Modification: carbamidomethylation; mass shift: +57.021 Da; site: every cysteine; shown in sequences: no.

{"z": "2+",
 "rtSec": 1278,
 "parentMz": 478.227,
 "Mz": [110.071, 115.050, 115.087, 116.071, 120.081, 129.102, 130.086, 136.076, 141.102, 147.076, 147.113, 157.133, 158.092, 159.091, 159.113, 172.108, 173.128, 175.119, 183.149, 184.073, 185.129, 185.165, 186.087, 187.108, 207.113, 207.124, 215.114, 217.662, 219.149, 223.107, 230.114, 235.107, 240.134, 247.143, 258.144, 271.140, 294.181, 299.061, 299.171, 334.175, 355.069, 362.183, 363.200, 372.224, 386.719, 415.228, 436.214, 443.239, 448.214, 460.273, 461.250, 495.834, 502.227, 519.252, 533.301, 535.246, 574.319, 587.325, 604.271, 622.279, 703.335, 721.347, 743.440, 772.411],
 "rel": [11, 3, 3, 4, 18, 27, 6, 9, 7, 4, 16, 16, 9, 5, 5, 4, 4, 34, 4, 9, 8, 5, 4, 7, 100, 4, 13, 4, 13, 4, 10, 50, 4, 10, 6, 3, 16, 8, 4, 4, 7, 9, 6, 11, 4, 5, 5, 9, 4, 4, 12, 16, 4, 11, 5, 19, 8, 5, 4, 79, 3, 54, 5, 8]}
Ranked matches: {"SFVSSSADR": "99%"}
Mods: none; Matched intensity: 53%; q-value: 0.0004; Protein match: Thioredoxin-like fold (A0A0F7SG03); Species: Phaffia rhodozyma
What each peak is: 207.11 (a2), 622.28 (y6), 721.35 (y7), 235.11 (b2), 175.12 (y1), 535.25 (y5), 120.08 (F immonium), 219.15 (int(FV-CO)), 247.14 (int(FV)), 158.09 (y1-NH3), 187.11 (int(VS)), 159.11 (int(VS-CO)), 448.21 (y4), 334.18 (b3), 604.27 (y6-H2O), 703.34 (y7-H2O)

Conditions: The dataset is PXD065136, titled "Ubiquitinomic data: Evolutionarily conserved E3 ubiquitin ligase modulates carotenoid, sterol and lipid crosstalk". organism=Phaffia rhodozyma. Conditions of this sample: strain: CBS 6938; material: cells; time: 12 h culture; extract: K-ε-GG ubiquitin remnant peptide enrichment. Proteins were cut into peptides with trypsin. Spectra were recorded on Q Exactive HF-X using HCD fragmentation.